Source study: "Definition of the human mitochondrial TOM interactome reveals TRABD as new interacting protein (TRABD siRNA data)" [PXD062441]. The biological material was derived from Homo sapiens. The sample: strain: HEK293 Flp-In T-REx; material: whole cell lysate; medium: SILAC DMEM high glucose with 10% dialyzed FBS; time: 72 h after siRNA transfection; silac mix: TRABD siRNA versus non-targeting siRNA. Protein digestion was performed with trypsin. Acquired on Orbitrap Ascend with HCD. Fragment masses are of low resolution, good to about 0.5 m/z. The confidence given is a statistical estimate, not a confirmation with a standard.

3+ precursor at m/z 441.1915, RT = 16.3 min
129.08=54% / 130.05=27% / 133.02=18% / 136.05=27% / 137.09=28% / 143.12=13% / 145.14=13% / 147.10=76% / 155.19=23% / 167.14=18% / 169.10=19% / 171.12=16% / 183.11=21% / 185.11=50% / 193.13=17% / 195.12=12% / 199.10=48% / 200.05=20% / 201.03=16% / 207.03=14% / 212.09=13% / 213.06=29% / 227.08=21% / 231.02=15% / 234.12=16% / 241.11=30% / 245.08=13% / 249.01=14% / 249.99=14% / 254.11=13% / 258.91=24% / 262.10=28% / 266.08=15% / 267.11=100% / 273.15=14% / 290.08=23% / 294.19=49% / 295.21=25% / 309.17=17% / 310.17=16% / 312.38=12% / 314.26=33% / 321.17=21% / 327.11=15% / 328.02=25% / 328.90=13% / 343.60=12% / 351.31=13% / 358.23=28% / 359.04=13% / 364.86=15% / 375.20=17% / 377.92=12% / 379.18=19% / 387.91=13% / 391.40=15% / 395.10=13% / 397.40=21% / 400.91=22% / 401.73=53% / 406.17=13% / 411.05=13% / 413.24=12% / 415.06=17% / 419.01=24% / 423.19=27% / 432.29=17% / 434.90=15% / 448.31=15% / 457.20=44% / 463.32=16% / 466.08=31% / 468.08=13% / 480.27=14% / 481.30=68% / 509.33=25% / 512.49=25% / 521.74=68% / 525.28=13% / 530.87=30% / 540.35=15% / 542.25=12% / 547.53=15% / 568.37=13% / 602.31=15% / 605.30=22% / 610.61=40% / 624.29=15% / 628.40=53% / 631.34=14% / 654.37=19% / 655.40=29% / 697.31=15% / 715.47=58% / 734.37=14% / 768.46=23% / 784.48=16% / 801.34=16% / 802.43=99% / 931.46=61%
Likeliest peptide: TC(cam)EESSFC(cam)K(+8)R(+10)
Confidence in the match: 0.99
Could also be: none
Error: -2.3 ppm
Matched intensity: 27%
Cleavages seen: 9 of 9
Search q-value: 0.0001
Protein match: Neutral alpha-glucosidase AB (GANAB, Q14697)
Precursor neutral mass: 1320.553 Da
Fragment ions: 185.11 -> y1 | 321.17 -> y2 | 481.30 -> y3 | 628.40 -> y4 | 715.47 -> y5 | 358.23 -> y5^2 | 802.43 -> y6 | 401.73 -> y6^2 | 931.46 -> y7 | 466.08 -> y7^2 | 530.87 -> y8^2 | 610.61 -> y9^2 | 262.10 -> b2 | 167.14 -> y1-H2O | 463.32 -> y3-H2O | 234.12 -> a2